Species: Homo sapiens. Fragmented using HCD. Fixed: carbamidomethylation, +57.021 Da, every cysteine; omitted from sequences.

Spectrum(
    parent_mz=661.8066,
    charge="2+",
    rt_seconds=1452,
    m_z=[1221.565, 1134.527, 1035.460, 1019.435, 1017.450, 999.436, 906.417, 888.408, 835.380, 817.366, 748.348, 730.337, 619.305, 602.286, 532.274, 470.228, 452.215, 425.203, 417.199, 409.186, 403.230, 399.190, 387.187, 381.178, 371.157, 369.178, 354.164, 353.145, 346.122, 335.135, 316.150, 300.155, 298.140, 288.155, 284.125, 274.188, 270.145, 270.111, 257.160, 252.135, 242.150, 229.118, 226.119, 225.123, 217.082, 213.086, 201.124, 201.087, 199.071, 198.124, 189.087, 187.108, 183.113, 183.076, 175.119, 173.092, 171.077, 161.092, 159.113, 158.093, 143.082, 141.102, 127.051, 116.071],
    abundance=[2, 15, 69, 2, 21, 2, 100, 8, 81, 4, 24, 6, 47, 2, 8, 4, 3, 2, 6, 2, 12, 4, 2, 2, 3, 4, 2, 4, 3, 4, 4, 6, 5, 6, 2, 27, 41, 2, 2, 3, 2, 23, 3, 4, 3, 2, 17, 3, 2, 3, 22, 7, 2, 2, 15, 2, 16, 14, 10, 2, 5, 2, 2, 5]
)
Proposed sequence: TSVEASESEEVR [high, 99%]
Modifications: none | Formula: C52H87N15O25 | Calculated mass: 1321.5998 Da | Mass error: -0.8 ppm | Matched intensity: 91% | Bonds covered: 11 of 11 | Species: Homo sapiens
Peak labels: y8 906.417, y7 835.380, y9 1035.460, y5 619.305, b3-H2O 270.145, y2 274.188, y6 748.348, int VE 229.118, b2 189.087, y9-H2O 1017.450, int VE-CO 201.124, b2-H2O 171.077, y1 175.119, y10 1134.527, a2 161.092, y3 403.230, int SV-CO 159.113, y4 532.274, y8-H2O 888.408, int SV 187.108, b4 417.199, b3 288.155, int VEA 300.155, y6-H2O 730.337, int SVE-H2O 298.140, int SVE 316.150, b4-H2O 399.190, y7-H2O 817.366, b5-H2O 470.228, int EA 201.087, int SE 217.082, int ESE 346.122, int SE-H2O 199.071, y11 1221.565, int SVEA 387.187, int EA-CO 173.092, y1-NH3 158.093, int EA-H2O 183.076, y2-NH3 257.160, y7-H2O²⁺ 409.186